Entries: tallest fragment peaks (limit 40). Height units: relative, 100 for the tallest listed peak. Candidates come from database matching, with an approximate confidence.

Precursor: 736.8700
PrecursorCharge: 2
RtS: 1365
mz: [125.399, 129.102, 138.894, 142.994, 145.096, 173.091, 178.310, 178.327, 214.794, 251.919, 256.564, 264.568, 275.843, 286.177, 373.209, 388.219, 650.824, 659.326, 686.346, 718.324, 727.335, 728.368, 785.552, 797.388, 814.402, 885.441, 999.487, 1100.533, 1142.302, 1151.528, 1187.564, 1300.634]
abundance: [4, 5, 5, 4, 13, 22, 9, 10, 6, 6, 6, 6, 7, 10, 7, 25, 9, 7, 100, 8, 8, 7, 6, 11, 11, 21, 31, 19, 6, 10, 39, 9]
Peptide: TALSTNAQPNSPSGK (99%)
PTMs: none
Chemical formula: C60H101N19O24
Theoretical neutral mass: 1471.7267 Da
Bonds covered: 8 of 14
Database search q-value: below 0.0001
Precursor neutral mass: 1471.725 Da
Specificity: one end was not made by the enzyme
Residues whose order the peaks leave open: T1-A2, P9-S11, P12-K15
Fragment annotation: y1-18 = 129.102, a2 = 145.096, b2 = 173.091, b3 = 286.177, b4 = 373.209, y4 = 388.219, y13^2 = 650.824, b7 = 659.326, y7 = 686.346, prec-17^2 = 728.368, y8-17 = 797.388, y8 = 814.402, y9 = 885.441, y10 = 999.487, y11 = 1100.533, y12 = 1187.564, y13 = 1300.634

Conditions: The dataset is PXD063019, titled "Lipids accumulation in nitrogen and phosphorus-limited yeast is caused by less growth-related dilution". Species in the dataset: Yarrowia lipolytica and Rhodotorula toruloides. Recorded for this sample: strain: IFO0880; material: cells; method: label-free data-dependent acquisition, Orbitrap Fusion Lumos. Proteins were proteolysed with trypsin. Fragmentation technique: HCD.